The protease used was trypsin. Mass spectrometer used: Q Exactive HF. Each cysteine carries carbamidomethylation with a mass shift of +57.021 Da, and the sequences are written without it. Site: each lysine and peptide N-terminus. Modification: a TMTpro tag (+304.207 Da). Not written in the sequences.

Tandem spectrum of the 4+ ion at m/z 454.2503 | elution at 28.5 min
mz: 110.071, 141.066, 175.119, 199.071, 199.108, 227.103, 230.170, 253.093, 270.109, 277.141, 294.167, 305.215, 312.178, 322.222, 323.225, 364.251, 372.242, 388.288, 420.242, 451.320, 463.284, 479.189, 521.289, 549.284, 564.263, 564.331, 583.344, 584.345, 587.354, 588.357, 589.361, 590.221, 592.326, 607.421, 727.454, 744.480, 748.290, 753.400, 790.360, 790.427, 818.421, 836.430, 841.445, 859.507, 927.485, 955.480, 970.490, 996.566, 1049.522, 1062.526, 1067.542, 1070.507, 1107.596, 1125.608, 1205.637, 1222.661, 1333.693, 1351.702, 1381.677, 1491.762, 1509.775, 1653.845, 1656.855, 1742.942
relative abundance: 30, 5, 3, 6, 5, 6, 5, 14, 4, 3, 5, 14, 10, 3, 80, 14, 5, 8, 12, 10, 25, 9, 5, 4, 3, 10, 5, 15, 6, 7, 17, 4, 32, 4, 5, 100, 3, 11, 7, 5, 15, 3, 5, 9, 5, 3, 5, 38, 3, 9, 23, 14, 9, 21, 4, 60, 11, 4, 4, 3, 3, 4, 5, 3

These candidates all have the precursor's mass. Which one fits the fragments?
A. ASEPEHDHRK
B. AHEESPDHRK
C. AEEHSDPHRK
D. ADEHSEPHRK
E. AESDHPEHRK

Best fit: A
Compare the matched b and y ions: 13 for A, 6 for B, 4 for C, 4 for D and 6 for E.

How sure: 0.99
Assignments:
m/z 744.480: y(3)
m/z 1222.661: y(7)
m/z 996.566: y(5)
m/z 592.326: b(3)
m/z 110.071: Imm-H
m/z 463.284: b(2)
m/z 1125.608: y(6)
m/z 818.421: b(5)
m/z 1070.507: b(7)
m/z 253.093: int(HD)
m/z 305.215: whole tag
m/z 1333.693: y(8)-H2O
m/z 564.331: a(3)
m/z 451.320: y(1)
m/z 479.189: int(PEHD)
m/z 859.507: y(4)
m/z 1107.596: y(6)-H2O
m/z 227.103: int(EP)
m/z 199.108: int(EP-CO)
m/z 294.167: int(HR)
m/z 727.454: y(3)-NH3
m/z 790.427: a(5)
m/z 927.485: a(6)
m/z 1205.637: y(7)-NH3
m/z 1351.702: y(8)
m/z 607.421: y(2)
m/z 955.480: b(6)